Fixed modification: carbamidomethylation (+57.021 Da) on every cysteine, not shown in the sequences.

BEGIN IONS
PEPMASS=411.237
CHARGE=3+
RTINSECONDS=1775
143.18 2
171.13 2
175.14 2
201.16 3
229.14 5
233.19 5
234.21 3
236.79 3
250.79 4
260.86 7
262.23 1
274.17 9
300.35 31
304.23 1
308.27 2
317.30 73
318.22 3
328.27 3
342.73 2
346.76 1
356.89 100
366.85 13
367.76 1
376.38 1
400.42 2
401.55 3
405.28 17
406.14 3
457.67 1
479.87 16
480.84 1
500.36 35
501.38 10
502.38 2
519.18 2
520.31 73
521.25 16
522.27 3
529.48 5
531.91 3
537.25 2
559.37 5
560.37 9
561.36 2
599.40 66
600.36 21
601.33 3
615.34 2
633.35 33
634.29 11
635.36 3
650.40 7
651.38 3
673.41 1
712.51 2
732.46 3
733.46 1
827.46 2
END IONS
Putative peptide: RFPVVLDMVR
Confidence in the match: 99%
Formula: C56H94N16O13S | Monoisotopic mass: 1230.6907 Da | Bonds covered: 8 of 9 | Precursor neutral mass: 1230.689 Da | Residues the ladder does not order: R1-F2
Peak assignments: {"y1": 175.14, "y2": 274.17, "y3": 405.28, "y4": 520.31, "y4++": 260.86, "y5": 633.35, "y5++": 317.30, "y6": 732.46, "y6++": 366.85, "b2": 304.23, "b3++": 201.16, "b4": 500.36, "b4++": 250.79, "b5": 599.40, "b5++": 300.35, "b6": 712.51, "b6++": 356.89, "b8++": 479.87, "y5-H2O": 615.34, "y3 isotope": 406.14, "b4 isotope": 501.38, "y4 isotope": 521.25, "b5 isotope": 600.36, "y5 isotope": 634.29, "y6 isotope": 733.46}

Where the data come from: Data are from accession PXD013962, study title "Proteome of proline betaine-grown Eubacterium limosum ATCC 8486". In terms of species, the sample is from Eubacterium limosum. Experimental condition: strain: ATCC 8486; material: cells; medium: defined medium with 50 mM proline betaine; treatment: growth substrate proline betaine. Proteolysis: trypsin. For these measurements the instrument was Orbitrap Fusion. Expect fragment mass errors of up to 0.5 m/z.